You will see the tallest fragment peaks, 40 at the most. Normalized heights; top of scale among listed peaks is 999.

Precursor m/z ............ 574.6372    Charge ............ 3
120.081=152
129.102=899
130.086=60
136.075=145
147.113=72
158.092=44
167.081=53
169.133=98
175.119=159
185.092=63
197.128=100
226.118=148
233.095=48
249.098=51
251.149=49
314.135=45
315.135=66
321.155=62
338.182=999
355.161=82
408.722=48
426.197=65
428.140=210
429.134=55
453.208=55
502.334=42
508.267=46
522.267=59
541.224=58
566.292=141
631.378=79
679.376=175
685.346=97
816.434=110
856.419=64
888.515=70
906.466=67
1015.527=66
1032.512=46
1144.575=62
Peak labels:
136.075 Imm-Y
158.092 y1-NH3
175.119 y1
197.128 a2
226.118 internal PQ
251.149 internal HL
321.155 y2-NH3
338.182 y2
355.161 internal PQE
408.722 y6++
426.197 internal PQEA
453.208 y3
508.267 y8++
522.267 b9++
566.292 y4
679.376 y5
685.346 y11++
816.434 y6
906.466 b8
1015.527 y8
1144.575 y9
Possible sequences:
1) (pyro)-QLKPQEAQHLLDYR (prob. 99%)
Calculated monoisotopic mass: 1720.8897 Da
Bond coverage: 9 of 13
Organism: Escherichia coli
Stretches of unproven order: Q1-K3, P4-Q5, A7-Q8

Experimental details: Source species: Escherichia coli. Proteins were subjected to digestion with trypsin. Peptides were fragmented with HCD and the spectra were recorded on Q Exactive.